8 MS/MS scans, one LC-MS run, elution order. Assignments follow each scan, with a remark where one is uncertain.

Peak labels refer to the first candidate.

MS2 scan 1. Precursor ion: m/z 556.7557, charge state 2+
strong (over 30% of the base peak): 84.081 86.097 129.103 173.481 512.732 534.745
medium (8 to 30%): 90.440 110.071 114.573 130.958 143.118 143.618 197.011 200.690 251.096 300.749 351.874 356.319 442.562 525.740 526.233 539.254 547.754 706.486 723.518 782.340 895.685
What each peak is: no ion series assigned
Best hit: no confident match

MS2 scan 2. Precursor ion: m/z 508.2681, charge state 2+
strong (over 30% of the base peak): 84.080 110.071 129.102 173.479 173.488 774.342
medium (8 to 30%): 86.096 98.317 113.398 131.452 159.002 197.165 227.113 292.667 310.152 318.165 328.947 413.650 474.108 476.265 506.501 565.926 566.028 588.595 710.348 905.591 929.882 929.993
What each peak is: no ion series assigned
Best hit: not identified

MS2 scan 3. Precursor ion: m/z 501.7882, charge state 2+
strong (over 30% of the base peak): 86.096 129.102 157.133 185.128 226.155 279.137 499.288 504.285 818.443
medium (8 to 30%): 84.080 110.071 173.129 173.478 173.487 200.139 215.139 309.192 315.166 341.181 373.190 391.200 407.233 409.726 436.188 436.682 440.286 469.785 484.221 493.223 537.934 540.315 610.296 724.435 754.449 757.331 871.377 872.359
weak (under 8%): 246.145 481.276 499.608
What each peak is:
mz,ion
279.137,y2
407.233,y3
504.285,y4
818.443,y7
409.726,y7²⁺
185.128,b2
499.288,b5
724.435,b7
215.139,y2-CH4SO
440.286,y4-CH4SO
754.449,y7-CH4SO
481.276,b5-H2O
157.133,a2
469.785,precursor-CH4SO²⁺
200.139,internal AK
226.155,internal PK
315.166,internal AKD
341.181,internal KDP
373.190,internal PKM[Oxidation]
84.080,imm. K-NH3
86.096,imm. L/I
Best hit: ALAKDPKM[Oxidation]L [likely]

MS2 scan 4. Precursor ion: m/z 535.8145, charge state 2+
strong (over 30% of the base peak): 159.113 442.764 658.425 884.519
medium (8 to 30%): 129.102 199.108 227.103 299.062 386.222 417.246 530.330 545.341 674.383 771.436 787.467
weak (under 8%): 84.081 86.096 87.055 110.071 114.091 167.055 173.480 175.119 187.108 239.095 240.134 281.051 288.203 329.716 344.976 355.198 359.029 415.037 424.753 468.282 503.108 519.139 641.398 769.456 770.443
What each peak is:
mz,ion
288.203,y2
417.246,y3
530.330,y4
658.425,y5
329.716,y5²⁺
787.467,y6
884.519,y7
442.764,y7²⁺
187.108,b2
114.091,y1-H2O
641.398,y5-NH3
769.456,y6-H2O
770.443,y6-NH3
159.113,a2
199.108,internal PE-CO
227.103,internal PE
355.198,internal PEK
468.282,internal PEKI
84.081,imm. K-NH3
86.096,imm. L/I
Best hit: SVPEKIERI [confident]
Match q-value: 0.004

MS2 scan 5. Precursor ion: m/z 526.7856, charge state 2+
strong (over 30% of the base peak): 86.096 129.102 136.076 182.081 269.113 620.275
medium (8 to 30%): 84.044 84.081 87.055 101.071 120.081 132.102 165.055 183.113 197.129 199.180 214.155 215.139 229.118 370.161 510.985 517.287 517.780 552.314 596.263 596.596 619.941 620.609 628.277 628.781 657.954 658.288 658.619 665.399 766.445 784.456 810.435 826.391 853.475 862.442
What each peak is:
mz,ion
182.081,y1
269.113,y2
370.161,y3
810.435,y7
784.456,b7
552.314,b5-H2O
665.399,b6-H2O
766.445,b7-H2O
853.475,b8-H2O
215.139,a2
517.780,precursor-H2O²⁺
84.044,imm. E-H2O
84.081,imm. K-NH3
86.096,imm. L/I
101.071,imm. Q
136.076,imm. Y
Best hit: ELAKQITSY [probable]
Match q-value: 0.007

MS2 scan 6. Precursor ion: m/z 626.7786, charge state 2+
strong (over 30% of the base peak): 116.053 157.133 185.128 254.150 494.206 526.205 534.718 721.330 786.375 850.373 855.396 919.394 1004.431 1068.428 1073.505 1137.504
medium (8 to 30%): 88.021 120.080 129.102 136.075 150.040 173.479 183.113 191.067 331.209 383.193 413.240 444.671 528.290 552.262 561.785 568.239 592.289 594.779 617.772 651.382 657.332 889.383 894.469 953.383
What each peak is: no ion series assigned
Best hit: unidentified

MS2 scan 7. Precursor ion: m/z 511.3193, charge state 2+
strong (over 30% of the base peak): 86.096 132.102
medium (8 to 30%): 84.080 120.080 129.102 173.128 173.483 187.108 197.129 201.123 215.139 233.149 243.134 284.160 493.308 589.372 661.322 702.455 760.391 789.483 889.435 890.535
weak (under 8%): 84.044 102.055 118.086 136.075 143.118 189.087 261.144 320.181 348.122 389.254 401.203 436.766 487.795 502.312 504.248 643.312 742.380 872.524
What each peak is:
mz,ion
132.102,y1
233.149,y2
320.181,y3
389.254,b3
589.372,b5
702.455,b6
789.483,b7
890.535,b8
215.139,y2-H2O
872.524,b8-H2O
436.766,b8-H2O²⁺
502.312,precursor-H2O²⁺
173.128,internal SL-CO
189.087,internal ST
201.123,internal SL
84.080,imm. K-NH3
86.096,imm. L/I
120.080,imm. F
Best hit: FLKSLLSTL [probable]
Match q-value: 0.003

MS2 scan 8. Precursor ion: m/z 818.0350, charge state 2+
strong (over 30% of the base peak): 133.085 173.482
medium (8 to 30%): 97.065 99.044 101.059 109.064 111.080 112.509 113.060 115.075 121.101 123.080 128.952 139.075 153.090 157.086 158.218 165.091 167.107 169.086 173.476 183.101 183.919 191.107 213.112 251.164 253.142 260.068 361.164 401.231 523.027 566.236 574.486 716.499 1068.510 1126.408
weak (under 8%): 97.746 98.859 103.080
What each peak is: no ion series assigned
Best hit: no reliable match

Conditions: Organism: Homo sapiens. The sample: run type: fraction series; strain: SK-N-MC expressing HLA-A*02:01; material: cells; health: Ewing sarcoma; treatment: interferon gamma; dose: 100 IU/mL; time: 24 h; extract: HLA class I peptides (bb7.2 immunoprecipitation); fraction: 5. Measurement was carried out with no protease digestion. Setup: Orbitrap Fusion, HCD.